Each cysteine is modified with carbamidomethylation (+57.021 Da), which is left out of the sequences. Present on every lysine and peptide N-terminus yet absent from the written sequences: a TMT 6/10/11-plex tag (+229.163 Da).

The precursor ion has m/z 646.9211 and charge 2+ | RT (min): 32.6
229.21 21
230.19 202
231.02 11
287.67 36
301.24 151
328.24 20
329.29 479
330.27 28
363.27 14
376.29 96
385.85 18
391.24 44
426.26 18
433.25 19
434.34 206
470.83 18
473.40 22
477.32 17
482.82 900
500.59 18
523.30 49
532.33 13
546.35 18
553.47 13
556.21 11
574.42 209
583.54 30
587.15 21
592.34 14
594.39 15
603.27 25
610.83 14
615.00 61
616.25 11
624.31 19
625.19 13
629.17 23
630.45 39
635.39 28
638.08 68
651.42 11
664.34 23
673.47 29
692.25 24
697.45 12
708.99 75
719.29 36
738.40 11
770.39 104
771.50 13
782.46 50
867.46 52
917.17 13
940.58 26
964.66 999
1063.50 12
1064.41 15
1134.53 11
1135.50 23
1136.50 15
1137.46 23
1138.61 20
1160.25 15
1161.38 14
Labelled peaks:
  376.29 y1
  574.42 y3
  673.47 y4
  770.39 y5
  867.46 y6
  434.34 y6++
  964.66 y7
  482.82 y7++
  329.29 b1
  523.30 b3
  328.24 y4-H2O++
  301.24 a1
  638.08 parent-H2O++
  771.50 y5 isotope
Ranked matches:
1) VPPPVPTK | secure
Modifications: only the fixed ones
Formula: C56[13C]8H107N11[15N]2O14
Theoretical neutral mass: 1291.8270 Da
Precursor mass error: +0.5 ppm
Intensity explained: 72%
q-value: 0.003
Organism: Homo sapiens
Measured neutral mass: 1291.828 Da
Residues whose order the peaks leave open: P6-T7

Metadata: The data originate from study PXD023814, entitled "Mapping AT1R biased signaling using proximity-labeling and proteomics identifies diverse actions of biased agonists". The analysed material came from Homo sapiens. Sample conditions: material: cells (streptavidin-enriched proximity-labeled proteins); genotype: doxycycline-inducible AT1R-APEX overexpression; extract: biotin-streptavidin enrichment; method: TMT multiplexed labeling, Orbitrap. Digest: trypsin. Fragmented using CID. Fragment m/z values are accurate only to about 0.5.